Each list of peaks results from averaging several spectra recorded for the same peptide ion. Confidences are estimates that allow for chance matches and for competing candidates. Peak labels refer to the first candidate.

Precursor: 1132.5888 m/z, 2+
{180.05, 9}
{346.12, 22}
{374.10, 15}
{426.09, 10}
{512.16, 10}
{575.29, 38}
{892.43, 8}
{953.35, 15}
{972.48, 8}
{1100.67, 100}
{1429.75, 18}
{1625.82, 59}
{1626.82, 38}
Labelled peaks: 972.48 (y9); 1100.67 (y10); 1429.75 (y15); 1625.82 (y17); 374.10 (b3); 892.43 (b8); 346.12 (y3 or a3); 1626.82 (y17 13C)
Suggested sequence: IM[Oxidation]IHQPVGGASGQALDVEVQAK (0.90)
Elemental formula: C97H162N28O32S
Residues the ladder does not order: I1-I3, H4-Q5, P6-V7, G9-G12, A14-K22

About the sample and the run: Biological source: Zea mays. MS/MS fragmentation: HCD. Low-resolution MS/MS; allow 0.5 m/z on fragment masses.